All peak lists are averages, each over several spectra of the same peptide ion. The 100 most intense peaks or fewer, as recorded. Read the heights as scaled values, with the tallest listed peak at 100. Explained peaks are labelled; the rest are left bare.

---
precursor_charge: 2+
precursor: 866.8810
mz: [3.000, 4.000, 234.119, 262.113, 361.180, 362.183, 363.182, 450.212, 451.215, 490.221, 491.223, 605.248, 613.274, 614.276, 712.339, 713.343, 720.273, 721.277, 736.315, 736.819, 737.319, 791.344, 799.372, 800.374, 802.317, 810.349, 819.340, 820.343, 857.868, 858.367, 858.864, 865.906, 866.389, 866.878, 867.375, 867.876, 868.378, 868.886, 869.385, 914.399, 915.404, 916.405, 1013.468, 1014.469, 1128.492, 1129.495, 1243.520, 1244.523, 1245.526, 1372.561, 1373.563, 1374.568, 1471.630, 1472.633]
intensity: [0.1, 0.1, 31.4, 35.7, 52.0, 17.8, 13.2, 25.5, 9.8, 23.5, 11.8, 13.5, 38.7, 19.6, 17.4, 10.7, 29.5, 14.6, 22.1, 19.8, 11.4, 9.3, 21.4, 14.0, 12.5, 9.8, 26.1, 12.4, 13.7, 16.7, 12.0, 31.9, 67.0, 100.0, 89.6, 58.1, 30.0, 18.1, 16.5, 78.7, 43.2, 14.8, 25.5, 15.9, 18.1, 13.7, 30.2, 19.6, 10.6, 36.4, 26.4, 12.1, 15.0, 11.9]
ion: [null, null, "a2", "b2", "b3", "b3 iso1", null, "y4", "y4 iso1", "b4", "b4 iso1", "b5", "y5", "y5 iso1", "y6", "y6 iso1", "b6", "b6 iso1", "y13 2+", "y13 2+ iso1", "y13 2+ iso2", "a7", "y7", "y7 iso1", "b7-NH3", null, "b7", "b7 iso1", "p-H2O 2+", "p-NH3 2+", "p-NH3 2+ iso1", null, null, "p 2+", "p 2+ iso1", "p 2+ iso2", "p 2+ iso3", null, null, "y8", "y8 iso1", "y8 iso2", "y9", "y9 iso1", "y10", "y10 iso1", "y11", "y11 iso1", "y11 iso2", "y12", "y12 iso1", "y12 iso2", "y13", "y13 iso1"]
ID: NFVEDDVN[Deamidated]SVYSSEK (almost certain, 99%)
Theoretical neutral mass: 1731.7475 Da
Explained intensity: 88%
Backbone bonds with an ion: 10 of 14
Order taken from the database: N1-F2, S12-K15

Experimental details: Biological source: Zea mays. Peptides were fragmented with CID.